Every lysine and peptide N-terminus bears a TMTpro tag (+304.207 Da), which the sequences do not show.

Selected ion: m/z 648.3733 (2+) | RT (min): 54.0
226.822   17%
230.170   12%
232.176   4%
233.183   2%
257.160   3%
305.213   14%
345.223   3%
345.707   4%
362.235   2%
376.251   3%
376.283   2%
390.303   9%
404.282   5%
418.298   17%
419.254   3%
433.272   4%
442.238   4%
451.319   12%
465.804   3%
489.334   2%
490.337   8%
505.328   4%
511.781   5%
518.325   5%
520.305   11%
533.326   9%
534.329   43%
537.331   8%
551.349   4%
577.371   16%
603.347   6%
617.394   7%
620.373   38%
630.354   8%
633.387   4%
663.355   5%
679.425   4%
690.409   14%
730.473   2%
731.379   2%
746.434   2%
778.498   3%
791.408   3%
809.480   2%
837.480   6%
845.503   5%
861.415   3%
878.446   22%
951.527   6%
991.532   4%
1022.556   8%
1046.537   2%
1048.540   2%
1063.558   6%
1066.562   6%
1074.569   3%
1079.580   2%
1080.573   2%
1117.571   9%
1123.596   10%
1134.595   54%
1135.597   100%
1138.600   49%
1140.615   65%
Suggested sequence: ISQGFNAVR 99%
Bond coverage: 7 of 8; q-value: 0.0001; From protein: Putative dehydrogenase (Bd3160, Q6MIJ6)
Peak identities:
  345.223 y3 +AVR
  663.355 y6 +GFN
  791.408 y7 +Q
  878.446 y8 +S
  418.298 b1 +I
  505.328 b2 +S
  633.387 b3 +Q
  690.409 b4 +G
  837.480 b5 +F
  951.527 b6 +N
  1022.556 b7 +A
  257.160 y2-17
  442.238 y4-17
  861.415 y8-17
  390.303 a1
  809.480 a5
  305.213 whole tag

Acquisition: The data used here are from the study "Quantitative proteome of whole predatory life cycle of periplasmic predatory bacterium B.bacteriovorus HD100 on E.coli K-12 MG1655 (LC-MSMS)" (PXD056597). Organism: Bdellovibrio bacteriovorus HD100. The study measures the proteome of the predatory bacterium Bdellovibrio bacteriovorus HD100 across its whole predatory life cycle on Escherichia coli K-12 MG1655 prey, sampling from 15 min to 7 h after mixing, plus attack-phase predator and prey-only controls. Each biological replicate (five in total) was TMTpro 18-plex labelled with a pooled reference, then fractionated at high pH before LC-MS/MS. Sample details: strain: HD100 and K-12 MG1655; material: cell pellet; genotype: wild type; medium: Ca/HEPES buffer. The peptides result from digestion with trypsin. Data were collected on Orbitrap Fusion Lumos.